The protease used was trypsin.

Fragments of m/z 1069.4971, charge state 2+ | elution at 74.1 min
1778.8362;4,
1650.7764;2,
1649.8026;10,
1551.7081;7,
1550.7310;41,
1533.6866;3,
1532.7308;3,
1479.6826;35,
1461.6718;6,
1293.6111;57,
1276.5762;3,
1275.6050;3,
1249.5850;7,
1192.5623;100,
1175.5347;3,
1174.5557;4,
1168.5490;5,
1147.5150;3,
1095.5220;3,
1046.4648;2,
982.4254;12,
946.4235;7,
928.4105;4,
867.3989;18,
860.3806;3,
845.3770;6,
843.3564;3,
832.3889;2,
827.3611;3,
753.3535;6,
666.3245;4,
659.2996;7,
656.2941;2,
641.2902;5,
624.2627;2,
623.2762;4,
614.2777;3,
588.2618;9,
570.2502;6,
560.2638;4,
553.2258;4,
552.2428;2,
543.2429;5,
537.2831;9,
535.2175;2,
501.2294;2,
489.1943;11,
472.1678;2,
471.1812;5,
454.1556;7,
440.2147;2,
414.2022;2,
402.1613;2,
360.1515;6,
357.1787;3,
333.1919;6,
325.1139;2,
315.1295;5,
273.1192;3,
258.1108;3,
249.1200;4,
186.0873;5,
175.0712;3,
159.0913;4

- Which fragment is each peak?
  immonium W = 159.0913 | b2 = 175.0712 | internal-GQ = 186.0873 | internal-QE = 258.1108 | internal-SGQ = 273.1192 | internal-GQE = 315.1295 | y2 = 333.1919 | internal-QEV = 357.1787 | b4 = 360.1515 | internal-SGQE = 402.1613 | internal-PIDN = 440.2147 | b5-H2O = 471.1812 | b5-NH3 = 472.1678 | b5 = 489.1943 | y4 = 537.2831 | a6 = 560.2638 | b6-H2O = 570.2502 | b6 = 588.2618 | b7-H2O = 641.2902 | b7 = 659.2996 | y5 = 666.3245 | y6 = 753.3535 | b8-H2O = 827.3611 | b8 = 845.3770 | y7 = 867.3989 | b9-H2O = 928.4105 | b9 = 946.4235 | y8 = 982.4254 | y10-H2O = 1174.5557 | y10-NH3 = 1175.5347 | y10 = 1192.5623 | y11-H2O = 1275.6050 | y11-NH3 = 1276.5762 | y11 = 1293.6111 | y12-H2O = 1461.6718 | y12 = 1479.6826 | y13-NH3 = 1533.6866 | y13 = 1550.7310 | y14 = 1649.8026 | y15 = 1778.8362

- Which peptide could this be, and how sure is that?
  {"SSGQEVAWTPIDNSEGFWK": 0.99}

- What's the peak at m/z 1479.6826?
  The peak at m/z 1479.6826 is assigned to y12, which represents the last 12 residues (WTPIDNSEGFWK), charge 1+.

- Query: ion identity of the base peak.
  That's y10 at m/z 1192.5623, in other words the last 10 residues (PIDNSEGFWK), charge 1+.

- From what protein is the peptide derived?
  Peptidase A1 domain-containing protein (SMACR_07843, A0A8S8ZLD4), residues 293 to 311.